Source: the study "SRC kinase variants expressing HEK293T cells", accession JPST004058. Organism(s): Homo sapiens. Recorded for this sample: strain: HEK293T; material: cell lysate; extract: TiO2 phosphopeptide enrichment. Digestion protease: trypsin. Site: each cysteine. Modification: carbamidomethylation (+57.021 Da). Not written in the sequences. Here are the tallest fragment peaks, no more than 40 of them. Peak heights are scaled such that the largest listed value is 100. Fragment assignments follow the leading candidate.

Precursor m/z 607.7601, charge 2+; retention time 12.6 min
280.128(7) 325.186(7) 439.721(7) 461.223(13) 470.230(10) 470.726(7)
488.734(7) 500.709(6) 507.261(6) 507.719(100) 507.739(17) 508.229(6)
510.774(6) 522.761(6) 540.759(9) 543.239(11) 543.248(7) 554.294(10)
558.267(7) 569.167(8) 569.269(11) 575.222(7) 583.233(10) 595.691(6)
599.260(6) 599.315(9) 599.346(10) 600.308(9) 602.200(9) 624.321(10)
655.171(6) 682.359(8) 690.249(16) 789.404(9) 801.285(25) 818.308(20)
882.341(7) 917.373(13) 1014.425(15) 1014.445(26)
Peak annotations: 575.222 (y(4)), 690.249 (y(5) +D), 818.308 (y(6) +Q), 917.373 (y(7) +V), 1014.425 (y(8) +P), 507.719 (y(8)++), 543.239 (y(9)++ +A), 801.285 (y(6)-NH3), 280.128 (b(3)-H2O), 507.261 (b(5)-H2O), 325.186 (int PVQ)
Suggested sequence: EAPVQDQGY(ph)K 0.99
Mods: phosphorylation on Y9; Formula: C49H76N13O21P; Mass error: +3.3 ppm; Neutral mass: 1213.506 Da; Residues the ladder does not order: Q7-K10